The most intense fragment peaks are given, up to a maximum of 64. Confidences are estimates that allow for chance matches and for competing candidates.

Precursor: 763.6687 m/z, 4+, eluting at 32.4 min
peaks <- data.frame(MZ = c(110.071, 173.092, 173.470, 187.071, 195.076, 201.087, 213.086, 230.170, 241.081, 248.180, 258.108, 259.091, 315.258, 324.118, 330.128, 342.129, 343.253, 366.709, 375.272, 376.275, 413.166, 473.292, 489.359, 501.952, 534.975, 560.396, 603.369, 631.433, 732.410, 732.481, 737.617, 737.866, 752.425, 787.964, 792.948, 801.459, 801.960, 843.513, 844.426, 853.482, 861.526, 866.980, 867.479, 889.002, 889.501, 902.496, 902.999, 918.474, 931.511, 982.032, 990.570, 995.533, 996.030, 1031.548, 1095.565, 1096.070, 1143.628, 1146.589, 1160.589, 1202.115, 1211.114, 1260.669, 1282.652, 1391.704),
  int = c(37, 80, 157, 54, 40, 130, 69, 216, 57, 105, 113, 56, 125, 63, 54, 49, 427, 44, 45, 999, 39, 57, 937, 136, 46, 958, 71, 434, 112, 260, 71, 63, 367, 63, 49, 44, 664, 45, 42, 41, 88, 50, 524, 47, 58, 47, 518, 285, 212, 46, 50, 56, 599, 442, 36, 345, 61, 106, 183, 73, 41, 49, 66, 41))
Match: [TMT6plex]-IPYEADLDK[TMT6plex]VMAGEAEETAAIK[TMT6plex]
Confidence in the match: almost certain
PTMs: a TMT 6/10/11-plex tag on the N-terminus, a TMT 6/10/11-plex tag on K9 and a TMT 6/10/11-plex tag on K22 | Error: +0.1 ppm | Bond coverage: 18 of 21 | From protein: 2-nitropropane dioxygenase-like protein (CTHT_0038630, G0S8M6) | Residues: 291-312 | Taxon: Chaetomium thermophilum | Neutral mass: 3050.646 Da | Order not shown by the fragments: P2-Y3, A5-D6, L7-D8
Annotation:
y1	376.28
y2	489.36
y3	560.40
y4	631.43
y5	732.48
y6	861.53
y7	990.57
b1	343.25
b3	603.37
b4	732.41
b6	918.47
b8	1146.59
b9^2	752.43
b10^2	801.96
b11^2	867.48
b12^2	903.00
b13^2	931.51
b14^2	996.03
b16^2	1096.07
b17^2	1160.59
b18^2	1211.11
y6-18	843.51
b10-18^2	792.95
b18-18^2	1202.12
a1	315.26
int(TA)	173.09
int(AD)	187.07
int(EA)	201.09
int(EE-18)	241.08
int(AGE)	258.11
int(EE)	259.09
int(EAE)	330.13
int(DK[TMT6plex])	473.29
whole tag	230.17

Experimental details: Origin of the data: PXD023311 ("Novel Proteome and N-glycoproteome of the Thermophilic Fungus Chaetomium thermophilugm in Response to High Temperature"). Sample from Thermochaetoides thermophila. The sample: strain: CGMCC 3.17990; material: mycelium; medium: CCM medium; time: 3 days growth; temperature: 30, 50 and 55 °C mixed in one TMT set; fraction: 11. Peptides were produced with trypsin as the protease. Mass spectrometer: Q Exactive Plus. Fragmentation method: HCD.